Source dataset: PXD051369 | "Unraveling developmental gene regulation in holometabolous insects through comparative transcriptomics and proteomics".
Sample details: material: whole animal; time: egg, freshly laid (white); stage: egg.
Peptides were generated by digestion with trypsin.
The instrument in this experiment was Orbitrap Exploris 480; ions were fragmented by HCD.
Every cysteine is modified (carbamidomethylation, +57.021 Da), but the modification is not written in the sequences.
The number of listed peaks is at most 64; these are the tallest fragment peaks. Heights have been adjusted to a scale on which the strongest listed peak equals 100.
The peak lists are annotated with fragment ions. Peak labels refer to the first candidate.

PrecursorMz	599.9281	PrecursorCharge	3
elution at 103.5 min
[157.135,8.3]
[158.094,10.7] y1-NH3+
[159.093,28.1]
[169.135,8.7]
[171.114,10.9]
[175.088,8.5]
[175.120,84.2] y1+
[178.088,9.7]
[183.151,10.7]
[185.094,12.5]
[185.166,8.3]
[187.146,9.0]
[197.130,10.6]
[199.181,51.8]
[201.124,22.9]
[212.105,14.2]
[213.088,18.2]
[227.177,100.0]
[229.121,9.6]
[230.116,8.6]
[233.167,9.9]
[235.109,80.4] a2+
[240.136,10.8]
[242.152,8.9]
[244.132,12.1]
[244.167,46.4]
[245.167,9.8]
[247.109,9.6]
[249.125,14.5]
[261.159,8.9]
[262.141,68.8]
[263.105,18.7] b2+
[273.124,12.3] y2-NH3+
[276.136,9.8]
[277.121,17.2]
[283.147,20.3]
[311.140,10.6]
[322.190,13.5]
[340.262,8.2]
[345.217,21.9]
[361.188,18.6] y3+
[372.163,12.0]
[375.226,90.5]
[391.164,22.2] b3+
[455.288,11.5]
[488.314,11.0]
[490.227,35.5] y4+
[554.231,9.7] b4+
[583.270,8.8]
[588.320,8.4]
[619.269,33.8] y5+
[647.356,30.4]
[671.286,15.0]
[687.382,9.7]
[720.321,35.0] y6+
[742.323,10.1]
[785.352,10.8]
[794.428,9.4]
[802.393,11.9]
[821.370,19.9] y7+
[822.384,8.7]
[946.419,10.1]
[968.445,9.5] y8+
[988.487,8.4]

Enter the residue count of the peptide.
The peptide has 14 residues.

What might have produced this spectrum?
DFQYFEFTTEEADR
Est. probability: 99%

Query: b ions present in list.
b2, b3 and b4.

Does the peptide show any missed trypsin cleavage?
No, none.